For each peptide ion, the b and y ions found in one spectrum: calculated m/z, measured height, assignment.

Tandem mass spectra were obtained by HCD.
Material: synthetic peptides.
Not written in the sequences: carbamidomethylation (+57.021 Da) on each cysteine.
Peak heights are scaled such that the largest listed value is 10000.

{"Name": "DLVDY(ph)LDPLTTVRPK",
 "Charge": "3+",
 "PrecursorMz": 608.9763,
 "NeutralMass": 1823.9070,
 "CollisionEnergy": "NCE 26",
 "mz_values": [229.118, 244.166, 328.187, 351.219, 400.267, 443.214, 456.287, 499.335, 513.801, 570.343, 600.383, 686.243, 691.858, 701.430, 749.371, 798.905, 911.567, 914.354, 1026.594],
 "intensity_values": [6802, 600, 900, 600, 600, 200, 2500, 700, 600, 300, 2100, 2400, 1200, 3601, 8501, 10000, 3999, 900, 600],
 "annotation": ["b2", "y2", "b3", "y6^2", "y3", "b4", "y8^2", "y4", "y9^2", "y10^2", "y5", "b5", "y11^2", "y6", "y12^2", "y13^2", "y8", "b7", "y9"]}

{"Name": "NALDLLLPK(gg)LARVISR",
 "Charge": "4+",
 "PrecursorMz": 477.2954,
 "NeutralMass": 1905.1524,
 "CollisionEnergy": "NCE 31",
 "mz_values": [186.087, 299.171, 351.224, 385.244, 407.767, 414.198, 422.938, 527.282, 528.835, 577.362, 633.904, 640.366, 690.446, 746.988, 804.501],
 "intensity_values": [300, 200, 100, 3301, 200, 500, 400, 600, 400, 10000, 2100, 300, 1200, 400, 600],
 "annotation": ["b2", "b3", "y6^2", "y9^3", "y7^2", "b4", "y10^3", "b5", "y8^2", "y9^2", "y10^2", "b6", "y11^2", "y12^2", "y13^2"]}

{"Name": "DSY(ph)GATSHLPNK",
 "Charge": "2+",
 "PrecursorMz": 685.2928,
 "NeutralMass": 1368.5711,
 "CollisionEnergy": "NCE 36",
 "mz_values": [147.113, 203.066, 261.156, 358.208, 398.719, 446.096, 462.749, 471.293, 503.117, 574.154, 584.263, 608.352, 627.779, 675.202, 695.383, 796.431, 867.468, 899.293, 924.490, 1012.377, 1167.519],
 "intensity_values": [1500, 800, 2300, 10000, 100, 400, 400, 2100, 1500, 400, 400, 600, 700, 200, 1300, 1801, 700, 1500, 2100, 1100, 200],
 "annotation": ["y1", "b2", "y2", "y3", "y7^2", "b3", "y9^2", "y4", "b4", "b5", "y10^2", "y5", "y11^2", "b6", "y6", "y7", "y8", "b8", "y9", "b9", "y10"]}

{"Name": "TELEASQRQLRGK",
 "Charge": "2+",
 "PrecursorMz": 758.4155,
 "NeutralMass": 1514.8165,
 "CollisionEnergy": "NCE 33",
 "mz_values": [231.098, 522.307, 643.370, 656.852],
 "intensity_values": [6665, 6665, 10000, 6665],
 "annotation": ["b2", "y9^2", "y11^2", "b11^2"]}

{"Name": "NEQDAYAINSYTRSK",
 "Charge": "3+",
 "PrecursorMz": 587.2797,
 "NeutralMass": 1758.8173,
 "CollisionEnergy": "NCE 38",
 "mz_values": [147.113, 234.145, 244.093, 327.682, 371.198, 372.151, 390.246, 428.220, 484.762, 487.178, 491.294, 520.280, 558.215, 601.812, 637.330, 654.357, 694.844, 741.389, 792.316, 855.432, 968.516, 1039.553, 1202.616, 1273.654],
 "intensity_values": [700, 400, 2900, 100, 400, 400, 600, 900, 600, 200, 1899, 1300, 400, 800, 800, 2500, 600, 4800, 100, 10000, 4099, 4099, 1300, 500],
 "annotation": ["y1", "y2", "b2", "y5^2", "y6^2", "b3", "y3", "y7^2", "y8^2", "b4", "y4", "y9^2", "b5", "y10^2", "y11^2", "y5", "y12^2", "y6", "b7", "y7", "y8", "y9", "y10", "y11"]}

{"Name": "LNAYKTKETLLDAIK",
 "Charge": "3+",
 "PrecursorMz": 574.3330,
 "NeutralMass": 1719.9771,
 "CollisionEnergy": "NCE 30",
 "mz_values": [147.113, 228.134, 260.197, 299.171, 331.234, 446.261, 474.761, 559.345, 566.335, 630.382, 672.429, 691.377, 695.882, 711.914, 747.432, 773.477, 787.943, 804.454, 819.472, 902.519, 948.515, 1049.563, 1131.662],
 "intensity_values": [10000, 7222, 1945, 1945, 3333, 2222, 833, 3889, 833, 2222, 2500, 555, 555, 3057, 9443, 2222, 555, 8613, 278, 1666, 1111, 833, 1389],
 "annotation": ["y1", "b2", "y2", "b3", "y3", "y4", "b8^2", "y5", "y10^2", "y11^2", "y6", "b6", "b12^2", "y12^2", "y13^2", "y7", "b14^2", "y14^2", "b7", "y8", "b8", "b9", "y10"]}

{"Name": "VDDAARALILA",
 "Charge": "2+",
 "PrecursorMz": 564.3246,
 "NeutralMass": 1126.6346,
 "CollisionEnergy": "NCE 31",
 "mz_values": [203.139, 215.103, 316.223, 330.130, 350.175, 406.717, 463.259, 628.305, 656.445, 699.342, 727.482, 798.520, 812.426, 913.547, 925.510, 1028.573, 1038.594],
 "intensity_values": [4099, 1000, 200, 600, 500, 1200, 300, 300, 200, 800, 500, 500, 4800, 1700, 10000, 900, 500],
 "annotation": ["y2", "b2", "y3", "b3", "b7^2", "b8^2", "b9^2", "b6", "y6", "b7", "y7", "y8", "b8", "y9", "b9", "y10", "b10"]}

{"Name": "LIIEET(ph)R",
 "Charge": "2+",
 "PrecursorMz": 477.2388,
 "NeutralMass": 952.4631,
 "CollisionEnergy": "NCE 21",
 "mz_values": [175.119, 227.175, 340.259, 364.155, 420.697, 485.176, 614.218, 727.302, 840.386],
 "intensity_values": [200, 4199, 400, 1200, 300, 400, 1400, 10000, 600],
 "annotation": ["y1", "b2", "b3", "y5^2", "y6^2", "y3", "y4", "y5", "y6"]}

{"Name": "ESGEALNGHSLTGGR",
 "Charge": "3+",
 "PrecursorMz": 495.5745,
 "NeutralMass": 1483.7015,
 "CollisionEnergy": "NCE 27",
 "mz_values": [217.082, 274.103, 289.162, 364.196, 390.210, 392.707, 449.728, 503.294, 506.270, 541.789, 590.326, 606.310, 634.821, 678.337, 727.385, 784.406, 898.449],
 "intensity_values": [500, 400, 500, 1200, 1200, 1801, 6201, 600, 6299, 10000, 2100, 800, 3601, 1400, 600, 700, 700],
 "annotation": ["b2", "b3", "y3", "y7^2", "y4", "y8^2", "y9^2", "y5", "y10^2", "y11^2", "y6", "y12^2", "y13^2", "y14^2", "y7", "y8", "y9"]}

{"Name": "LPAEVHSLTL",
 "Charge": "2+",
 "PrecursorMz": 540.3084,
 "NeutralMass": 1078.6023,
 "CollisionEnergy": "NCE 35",
 "mz_values": [132.102, 211.144, 233.150, 324.179, 367.695, 474.761, 483.766, 570.325, 669.393, 734.383, 798.436, 869.473, 948.515, 966.525],
 "intensity_values": [4800, 3701, 8999, 1801, 7900, 4199, 10000, 4500, 1500, 5898, 1500, 5298, 1600, 3601],
 "annotation": ["y1", "b2", "y2", "b6^2", "b7^2", "b9^2", "y9^2", "y5", "y6", "b7", "y7", "y8", "b9", "y9"]}

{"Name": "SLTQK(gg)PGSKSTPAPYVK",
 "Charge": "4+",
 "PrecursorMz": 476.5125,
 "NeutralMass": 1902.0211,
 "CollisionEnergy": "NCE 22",
 "mz_values": [147.113, 201.123, 246.181, 253.652, 302.171, 336.687, 337.697, 385.214, 409.245, 410.554, 411.228, 430.230, 442.905, 466.584, 491.940, 506.297, 534.626, 539.301, 567.811, 568.309, 577.334, 606.004, 615.328, 616.338, 672.367, 674.387, 699.373, 737.407, 801.436, 862.467],
 "intensity_values": [200, 2300, 300, 1899, 300, 1801, 1400, 200, 400, 100, 1400, 300, 700, 400, 700, 6699, 300, 100, 900, 9902, 400, 200, 1400, 10000, 800, 1400, 700, 1000, 100, 300],
 "annotation": ["y1", "b2", "y2", "y4^2", "b3", "b5^2", "y6^2", "b6^2", "y3", "b11^3", "y12^3", "b4", "b12^3", "b13^3", "y13^3", "y4", "y14^3", "y10^2", "y11^2", "y15^3", "y5", "y16^3", "b11^2", "y12^2", "b5", "y6", "b13^2", "y13^2", "y14^2", "y8"]}